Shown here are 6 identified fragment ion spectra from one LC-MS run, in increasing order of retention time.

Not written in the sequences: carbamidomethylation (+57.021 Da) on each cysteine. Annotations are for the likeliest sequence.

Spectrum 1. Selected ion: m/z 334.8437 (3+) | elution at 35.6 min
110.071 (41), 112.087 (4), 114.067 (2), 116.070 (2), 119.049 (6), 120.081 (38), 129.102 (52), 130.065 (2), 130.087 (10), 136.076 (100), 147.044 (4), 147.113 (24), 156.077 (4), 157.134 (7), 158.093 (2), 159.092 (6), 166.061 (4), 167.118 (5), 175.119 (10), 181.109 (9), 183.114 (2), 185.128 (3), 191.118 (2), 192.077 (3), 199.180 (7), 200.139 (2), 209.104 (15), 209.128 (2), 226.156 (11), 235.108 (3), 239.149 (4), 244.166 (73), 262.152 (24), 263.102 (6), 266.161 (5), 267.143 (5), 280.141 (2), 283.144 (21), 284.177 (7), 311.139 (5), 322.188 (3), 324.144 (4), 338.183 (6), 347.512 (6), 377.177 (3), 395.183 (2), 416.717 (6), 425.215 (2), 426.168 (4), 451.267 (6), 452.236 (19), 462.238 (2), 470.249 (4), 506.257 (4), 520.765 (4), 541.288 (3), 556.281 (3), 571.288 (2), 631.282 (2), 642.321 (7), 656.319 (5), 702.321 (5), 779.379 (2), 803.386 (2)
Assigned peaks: y_1 = 147.11 | y_2 = 284.18 | y_3 = 470.25 | y_4 = 541.29 | y_5 = 656.32 | y_6 = 803.39 | b_2 = 200.14 | b_4 = 462.24 | b_5^2+ = 267.14 | y_1-18 = 129.10 | y_1-17 = 130.09 | y_2-18 = 266.16 | b_2-17 = 183.11 | b_6-17 = 702.32 | int(AWH) = 395.18 | imm. H = 110.07 | imm. F = 120.08 | imm. W = 159.09
Rank 1: AKFDAWHK
ID confidence: 99%
Calculated monoisotopic mass: 1001.5083 Da
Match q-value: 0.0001
Protein: Acyl-CoA-binding protein (692574, Q9NBL5)
Neutral mass: 1001.509 Da

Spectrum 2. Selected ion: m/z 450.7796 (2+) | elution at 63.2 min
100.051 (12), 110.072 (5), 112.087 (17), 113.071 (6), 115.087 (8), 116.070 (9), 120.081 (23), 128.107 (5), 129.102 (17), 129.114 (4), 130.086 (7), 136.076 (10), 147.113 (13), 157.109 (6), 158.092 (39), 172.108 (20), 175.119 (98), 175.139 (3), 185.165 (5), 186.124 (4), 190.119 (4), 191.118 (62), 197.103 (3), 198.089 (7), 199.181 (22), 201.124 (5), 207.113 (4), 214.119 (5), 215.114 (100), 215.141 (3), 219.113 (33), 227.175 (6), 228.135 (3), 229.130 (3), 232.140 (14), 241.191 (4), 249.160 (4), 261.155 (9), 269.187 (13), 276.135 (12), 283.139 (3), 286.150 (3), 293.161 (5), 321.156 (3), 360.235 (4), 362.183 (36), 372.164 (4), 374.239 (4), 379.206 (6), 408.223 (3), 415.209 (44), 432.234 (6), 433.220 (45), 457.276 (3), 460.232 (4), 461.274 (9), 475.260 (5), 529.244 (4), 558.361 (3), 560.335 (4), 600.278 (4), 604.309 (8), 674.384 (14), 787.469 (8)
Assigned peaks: y_1 = 147.11 | y_2 = 261.16 | y_3 = 374.24 | y_4 = 461.27 | y_5 = 560.34 | y_6 = 674.38 | y_7 = 787.47 | b_2 = 227.18 | y_1-18 = 129.10 | y_1-17 = 130.09 | a_2 = 199.18
Rank 1: ILNVSLNK
ID confidence: 90%
Calculated monoisotopic mass: 899.5440 Da
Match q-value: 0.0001
Neutral mass: 899.545 Da

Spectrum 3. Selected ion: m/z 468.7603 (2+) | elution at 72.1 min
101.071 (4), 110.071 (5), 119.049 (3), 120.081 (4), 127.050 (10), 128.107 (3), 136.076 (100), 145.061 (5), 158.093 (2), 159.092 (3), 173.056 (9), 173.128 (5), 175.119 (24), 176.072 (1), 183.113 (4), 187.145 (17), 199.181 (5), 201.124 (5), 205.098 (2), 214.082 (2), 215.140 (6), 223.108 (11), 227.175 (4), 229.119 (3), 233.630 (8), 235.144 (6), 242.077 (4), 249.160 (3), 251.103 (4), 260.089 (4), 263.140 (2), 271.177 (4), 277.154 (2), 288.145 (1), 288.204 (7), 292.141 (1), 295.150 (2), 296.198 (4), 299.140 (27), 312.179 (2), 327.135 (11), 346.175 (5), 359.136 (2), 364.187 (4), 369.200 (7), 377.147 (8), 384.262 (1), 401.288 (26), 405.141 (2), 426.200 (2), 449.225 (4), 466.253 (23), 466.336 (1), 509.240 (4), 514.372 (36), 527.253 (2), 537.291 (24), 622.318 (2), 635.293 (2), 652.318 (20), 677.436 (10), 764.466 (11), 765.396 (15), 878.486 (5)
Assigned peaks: y_1 = 175.12 | y_2 = 288.20 | y_3 = 401.29 | y_4 = 514.37 | y_5 = 677.44 | y_6 = 764.47 | b_2 = 173.06 | b_3 = 260.09 | y_1-17 = 158.09 | y_2-17 = 271.18 | y_3-17 = 384.26 | b_3-18 = 242.08 | b_4-18 = 405.14 | a_2 = 145.06 | int(II-28) = 199.18 | int(SY-28) = 223.11 | int(II) = 227.18 | int(YI-28) = 249.16 | int(SY) = 251.10 | int(YI) = 277.15 | int(SYI-18) = 346.18 | int(SYI) = 364.19 | imm. Y = 136.08
Rank 1: GDSYIILR
ID confidence: 99%
Calculated monoisotopic mass: 935.5076 Da
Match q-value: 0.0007
Protein: Gelsolin-like domain-containing protein (A0A8R2HNI6)
Neutral mass: 935.506 Da
Likely co-fragmented peptide: YYVTIIDAPGHR (3+, m/z 468.91): y_2 = 312.18 | b_2 = 327.14 | y_3 = 369.20 | b_3 = 426.20 | y_4 = 466.25 | b_4 = 527.25 | y_5 = 537.29 | y_6 = 652.32 | y_7 = 765.40 | y_8 = 878.49

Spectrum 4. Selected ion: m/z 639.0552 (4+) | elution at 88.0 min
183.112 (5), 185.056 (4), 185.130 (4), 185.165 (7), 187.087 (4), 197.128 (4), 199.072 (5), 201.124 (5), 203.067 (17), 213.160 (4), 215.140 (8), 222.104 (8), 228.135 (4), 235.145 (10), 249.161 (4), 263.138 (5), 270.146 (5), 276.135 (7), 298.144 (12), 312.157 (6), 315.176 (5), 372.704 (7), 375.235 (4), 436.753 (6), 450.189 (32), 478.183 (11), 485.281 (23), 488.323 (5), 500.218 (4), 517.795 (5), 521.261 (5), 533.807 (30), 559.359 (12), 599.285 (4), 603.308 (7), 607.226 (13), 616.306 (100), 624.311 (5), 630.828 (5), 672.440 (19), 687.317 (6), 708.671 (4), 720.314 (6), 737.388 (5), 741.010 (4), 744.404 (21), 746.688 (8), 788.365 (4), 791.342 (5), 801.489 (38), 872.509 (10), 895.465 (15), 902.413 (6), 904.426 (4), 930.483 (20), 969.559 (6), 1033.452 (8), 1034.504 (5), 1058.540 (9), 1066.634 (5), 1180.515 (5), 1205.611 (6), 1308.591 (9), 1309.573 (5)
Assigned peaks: y_5 = 616.31 | y_6 = 744.40 | y_6^2+ = 372.70 | y_7 = 930.48 | y_8 = 1058.54 | y_9 = 1205.61 | y_9^2+ = 603.31 | y_17^3+ = 708.67 | y_18^3+ = 746.69 | b_2 = 203.07 | y_5-17 = 599.29 | y_8-17^2+ = 521.26 | b_2-18 = 185.06
Rank 1: DSLNGFRPDNTMFQWKPSQER
ID confidence: 90%
Calculated monoisotopic mass: 2552.1867 Da
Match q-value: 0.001
Protein: Vitelline membrane protein P90 (vmp90, R4I4E8)
Neutral mass: 2552.192 Da

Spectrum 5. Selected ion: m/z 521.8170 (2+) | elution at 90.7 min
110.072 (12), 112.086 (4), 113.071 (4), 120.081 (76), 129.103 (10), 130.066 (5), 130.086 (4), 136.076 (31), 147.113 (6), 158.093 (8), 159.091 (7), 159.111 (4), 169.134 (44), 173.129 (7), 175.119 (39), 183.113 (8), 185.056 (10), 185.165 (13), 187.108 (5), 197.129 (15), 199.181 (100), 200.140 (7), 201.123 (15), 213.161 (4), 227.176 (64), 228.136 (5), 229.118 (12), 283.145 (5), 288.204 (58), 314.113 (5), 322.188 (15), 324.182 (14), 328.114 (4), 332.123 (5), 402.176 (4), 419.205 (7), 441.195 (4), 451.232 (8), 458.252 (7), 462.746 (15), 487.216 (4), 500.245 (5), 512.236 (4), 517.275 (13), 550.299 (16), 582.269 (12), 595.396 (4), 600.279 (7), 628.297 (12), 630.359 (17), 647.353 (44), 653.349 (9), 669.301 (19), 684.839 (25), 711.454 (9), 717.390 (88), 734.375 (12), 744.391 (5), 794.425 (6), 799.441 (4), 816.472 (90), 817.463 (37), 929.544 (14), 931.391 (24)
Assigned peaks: y_1 = 175.12 | y_2 = 288.20 | y_4 = 517.28 | y_5 = 630.36 | y_6 = 717.39 | y_8 = 929.54 | b_2 = 227.18 | y_1-17 = 158.09 | y_4-17 = 500.25 | a_2 = 199.18 | int(VS-28) = 159.11 | int(SI-28) = 173.13 | int(SI-18) = 183.11 | int(LV-28) = 185.17 | int(VS) = 187.11 | int(IN-28) = 200.14 | int(SI) = 201.12 | int(LV) = 213.16 | int(IN) = 228.14 | int(DL) = 229.12 | imm. R-17 = 112.09
Rank 1: LLVSINDLR
ID confidence: 99%
Calculated monoisotopic mass: 1041.6182 Da
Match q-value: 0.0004
Protein: DNA replication licensing factor MCM3 (101738840, A0A8R2AGM5)
Neutral mass: 1041.619 Da

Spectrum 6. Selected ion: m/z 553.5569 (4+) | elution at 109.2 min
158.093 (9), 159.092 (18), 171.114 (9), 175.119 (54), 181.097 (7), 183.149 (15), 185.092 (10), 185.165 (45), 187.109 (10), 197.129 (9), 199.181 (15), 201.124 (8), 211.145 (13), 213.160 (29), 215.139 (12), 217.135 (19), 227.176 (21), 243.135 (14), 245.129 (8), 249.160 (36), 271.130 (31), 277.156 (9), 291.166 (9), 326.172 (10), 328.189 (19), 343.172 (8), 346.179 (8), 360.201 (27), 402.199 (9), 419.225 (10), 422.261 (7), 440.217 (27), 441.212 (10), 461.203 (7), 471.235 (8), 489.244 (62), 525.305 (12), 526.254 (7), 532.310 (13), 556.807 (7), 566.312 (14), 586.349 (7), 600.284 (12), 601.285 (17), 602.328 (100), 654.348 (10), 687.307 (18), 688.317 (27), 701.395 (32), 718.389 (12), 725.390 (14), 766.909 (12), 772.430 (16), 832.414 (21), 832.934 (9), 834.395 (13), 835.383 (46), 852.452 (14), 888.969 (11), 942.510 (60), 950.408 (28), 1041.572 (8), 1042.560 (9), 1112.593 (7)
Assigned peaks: y_1 = 175.12 | y_3 = 360.20 | y_4 = 489.24 | y_4^2+ = 245.13 | y_5 = 602.33 | y_6 = 701.40 | y_7 = 772.43 | y_17^2+ = 942.51 | b_2 = 213.16 | b_3 = 328.19 | y_1-17 = 158.09 | y_3-17 = 343.17 | y_4-18 = 471.24 | a_2 = 185.17 | int(AV) = 171.11 | int(PL-28) = 183.15 | int(TI-18) = 197.13 | int(PL) = 211.15 | int(TI) = 215.14 | int(LE) = 243.14 | int(LDP) = 326.17 | int(PFT) = 346.18 | int(DPFT) = 461.20 | int(PLDEA) = 526.25
Rank 1: VLDPFTIKPLDEAAVLENAR
ID confidence: 90%
Calculated monoisotopic mass: 2210.1947 Da
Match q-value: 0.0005
Protein: transketolase (692848, Q2F645)
Neutral mass: 2210.198 Da

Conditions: The sample was taken from Bombyx mori. Experimental condition: material: whole animal; time: egg, freshly laid (white); stage: egg. Digestion was done with trypsin. The spectra come from Orbitrap Exploris 480, and fragmentation was by HCD.